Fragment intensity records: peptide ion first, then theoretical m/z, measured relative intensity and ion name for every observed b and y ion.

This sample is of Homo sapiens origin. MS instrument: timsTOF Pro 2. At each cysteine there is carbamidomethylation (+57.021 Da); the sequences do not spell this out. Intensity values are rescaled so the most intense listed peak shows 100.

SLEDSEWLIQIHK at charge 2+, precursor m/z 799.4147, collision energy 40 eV
284.172	100	y(2)
330.166	42	b(3)
397.256	85	y(3)
445.193	55	b(4)
525.314	70	y(4)
532.225	15	b(5)
638.398	55	y(5)
661.268	18	b(6)
751.482	60	y(6)
847.347	29	b(7)
937.562	89	y(7)
960.431	45	b(8)
1153.636	62	y(9)
1268.663	14	y(10)

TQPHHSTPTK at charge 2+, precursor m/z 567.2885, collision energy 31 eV
230.114	62	b(2)
345.213	15	y(3)
446.261	69	y(4)
464.225	54	b(4)
533.293	82	y(5)
601.284	40	b(5)
670.352	62	y(6)
789.364	35	b(7)
807.411	34	y(7)
904.464	100	y(8)

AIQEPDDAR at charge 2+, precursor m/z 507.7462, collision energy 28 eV
246.156	66	y(2)
313.187	65	b(3)
361.183	49	y(3)
442.230	27	b(4)
476.210	29	y(4)
573.263	100	y(5)
702.305	63	y(6)
830.364	12	y(7)
840.373	54	b(8)

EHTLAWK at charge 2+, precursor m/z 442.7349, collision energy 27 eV
267.109	80	b(2)
333.192	44	y(2)
368.156	35	b(3)
404.229	52	y(3)
481.241	18	b(4)
517.313	37	y(4)
552.278	35	b(5)
618.361	100	y(5)
738.357	14	b(6)
755.420	6	y(6)

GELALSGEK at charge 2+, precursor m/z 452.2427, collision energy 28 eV
300.155	6	b(3)
371.193	25	b(4)
484.277	7	b(5)
533.293	36	y(5)
571.309	9	b(6)
604.330	84	y(6)
628.330	27	b(7)
717.414	100	y(7)
757.373	14	b(8)

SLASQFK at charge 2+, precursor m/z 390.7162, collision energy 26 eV
294.181	7	y(2)
422.240	16	y(3)
487.251	32	b(5)
509.272	58	y(4)
580.309	100	y(5)
693.393	26	y(6)

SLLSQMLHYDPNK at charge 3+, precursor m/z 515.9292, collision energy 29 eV
261.156	21	y(2)
314.207	35	b(3)
358.208	100	y(3)
387.182	39	y(6)^2
443.725	49	y(7)^2
473.235	35	y(4)
509.245	26	y(8)^2
573.274	40	y(9)^2
616.790	80	y(10)^2
636.299	33	y(5)
643.316	9	b(11)^2
673.332	39	y(11)^2
729.874	50	y(12)^2
773.358	42	y(6)
886.442	20	y(7)
1017.482	25	y(8)
1145.541	17	y(9)

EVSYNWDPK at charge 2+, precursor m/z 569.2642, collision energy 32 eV
244.166	28	y(2)
316.150	8	b(3)
359.193	41	y(3)
545.272	26	y(4)
593.257	22	b(5)
659.315	100	y(5)
822.378	13	y(6)
909.410	50	y(7)
1008.479	19	y(8)

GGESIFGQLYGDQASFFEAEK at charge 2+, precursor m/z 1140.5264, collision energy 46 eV
244.093	16	b(3)
276.155	17	y(2)
331.125	63	b(4)
347.193	40	y(3)
444.209	65	b(5)
476.235	92	y(4)
591.277	78	b(6)
623.304	67	y(5)
648.299	17	b(7)
770.372	46	y(6)
776.357	100	b(8)
857.404	75	y(7)
889.441	52	b(9)
1052.505	59	b(10)
1056.500	17	y(9)
1171.527	16	y(10)
1228.548	17	y(11)

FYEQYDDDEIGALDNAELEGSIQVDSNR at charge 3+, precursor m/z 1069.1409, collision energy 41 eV
289.162	32	y(2)
311.139	45	b(2)
376.194	65	y(3)
440.182	100	b(3)
488.246	39	y(9)^2
491.221	83	y(4)
568.240	15	b(4)
590.289	63	y(5)
609.310	64	y(11)^2
673.831	73	y(12)^2
709.350	15	y(13)^2
718.348	51	y(6)
731.304	31	b(5)
831.432	87	y(7)
846.330	56	b(6)
880.427	55	y(16)^2
918.464	73	y(8)
944.456	59	y(18)^2
975.485	36	y(9)
1104.528	16	y(10)
1205.427	13	b(9)
1217.612	29	y(11)
1318.511	29	b(10)

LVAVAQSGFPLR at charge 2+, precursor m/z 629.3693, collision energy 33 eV
213.160	31	b(2)
284.197	28	b(3)
383.265	69	b(4)
385.256	68	y(3)
454.302	24	b(5)
532.324	28	y(4)
589.346	36	y(5)
669.393	6	b(7)
676.378	85	y(6)
804.436	100	y(7)
873.483	13	b(9)
875.473	81	y(8)
974.542	34	y(9)
1045.579	50	y(10)
1144.647	26	y(11)

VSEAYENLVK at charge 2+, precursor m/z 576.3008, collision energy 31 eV
359.265	100	y(3)
387.187	47	b(4)
473.308	54	y(4)
602.351	63	y(5)
679.293	28	b(6)
765.414	11	y(6)
793.336	40	b(7)
836.451	67	y(7)
906.420	40	b(8)
965.494	53	y(8)
1052.526	24	y(9)

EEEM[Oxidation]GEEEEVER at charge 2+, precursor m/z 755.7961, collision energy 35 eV
259.092	43	b(2)
304.162	27	y(2)
388.135	70	b(3)
403.230	100	y(3)
532.273	69	y(4)
535.170	58	b(4)
592.192	31	b(5)
661.315	47	y(5)
721.234	23	b(6)
790.358	43	y(6)
850.277	13	b(7)
919.400	11	y(7)
976.422	27	y(8)
1123.457	11	y(9)
1252.500	49	y(10)